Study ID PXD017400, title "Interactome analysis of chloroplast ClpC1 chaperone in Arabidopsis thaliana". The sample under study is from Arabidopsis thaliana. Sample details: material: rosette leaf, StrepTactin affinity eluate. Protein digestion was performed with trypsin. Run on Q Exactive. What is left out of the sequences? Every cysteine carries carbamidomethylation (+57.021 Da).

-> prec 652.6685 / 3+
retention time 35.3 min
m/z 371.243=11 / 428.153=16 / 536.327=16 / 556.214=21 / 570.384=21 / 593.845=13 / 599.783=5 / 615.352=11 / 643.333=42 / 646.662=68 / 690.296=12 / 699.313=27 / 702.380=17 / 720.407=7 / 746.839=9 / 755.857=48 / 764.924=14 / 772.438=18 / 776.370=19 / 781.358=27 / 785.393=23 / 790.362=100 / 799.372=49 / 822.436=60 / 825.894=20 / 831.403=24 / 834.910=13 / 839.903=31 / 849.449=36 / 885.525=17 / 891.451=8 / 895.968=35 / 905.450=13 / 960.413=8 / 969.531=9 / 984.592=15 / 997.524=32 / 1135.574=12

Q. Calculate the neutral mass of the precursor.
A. (m/z − 1.00728) × 3 = 1954.984 Da.

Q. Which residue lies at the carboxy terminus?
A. That is lysine (K).

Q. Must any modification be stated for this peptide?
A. Yes, modified as follows: formylation on the N-terminus.

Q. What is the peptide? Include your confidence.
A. [Formyl]-HFDQVDDQDRLLSVLK
How sure: 85%
Close rivals: another sequence or form, 15%

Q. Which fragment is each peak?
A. y9++ (536.327), y10++ (593.845), y13++ (764.924), y14++ (822.436), y15++ (895.968), b3 (428.153), b4 (556.214), b11++ (699.313), b12++ (755.857), b13++ (799.372), b15++ (905.450), b11-H2O++ (690.296), b12-H2O++ (746.839), b13-H2O++ (790.362), b14-H2O++ (839.903), prec-H2O+++ (646.662)